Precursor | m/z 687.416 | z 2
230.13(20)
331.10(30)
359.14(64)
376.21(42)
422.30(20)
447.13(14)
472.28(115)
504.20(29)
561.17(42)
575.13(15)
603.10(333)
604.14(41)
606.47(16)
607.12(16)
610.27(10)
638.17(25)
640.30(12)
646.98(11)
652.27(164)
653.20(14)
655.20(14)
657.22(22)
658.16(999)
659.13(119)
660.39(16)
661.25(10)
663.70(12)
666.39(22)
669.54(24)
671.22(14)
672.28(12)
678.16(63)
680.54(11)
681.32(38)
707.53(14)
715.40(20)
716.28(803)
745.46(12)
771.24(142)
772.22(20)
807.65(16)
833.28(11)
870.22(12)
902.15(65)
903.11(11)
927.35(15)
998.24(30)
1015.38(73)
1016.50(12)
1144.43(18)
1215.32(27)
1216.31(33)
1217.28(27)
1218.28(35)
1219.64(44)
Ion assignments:
* 376.21 = y1 +K(+229.16)
* 504.20 = y3 +GA
* 561.17 = y4 +G
* 658.16 = y5 +P
* 771.24 = y6 +I
* 902.15 = y7 +M
* 1015.38 = y8 +L
* 472.28 = b2 +(+229.16)-EL
* 603.10 = b3 +M
* 716.28 = b4 +I
* 998.24 = b8
* 331.10 = a1
* 678.16 = parent-H2O²⁺
* 604.14 = b3+i
* 659.13 = y5+i
* 772.22 = y6+i
* 903.11 = y7+i
* 1016.50 = y8+i
What it could be:
#1 (+229.16)-ELMIPGGAK(+229.16), probability 99%
Molecular formula: C56[13C]8H110N12[15N]2O16S
Calculated mass: 1372.8154 Da
Intensity explained: 77%
Cleavages seen: 7 of 8
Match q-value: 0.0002
Observed mass: 1372.817 Da
Order not shown by the fragments: G7-A8

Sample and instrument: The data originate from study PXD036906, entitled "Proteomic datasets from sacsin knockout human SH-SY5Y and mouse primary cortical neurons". Source species: Mus musculus. Lysates acetone precipitated, reduced, alkylated, trypsin digested, TMT labelled and mixed, high pH reversed-phase fractionated into 24 concatenated fractions; nanoLC C18 on Orbitrap Fusion Lumos in SPS-MS3 mode. Proteins were cut into peptides with trypsin. Frag. method: CID. The fragment scans are low resolution (about ±0.5 m/z).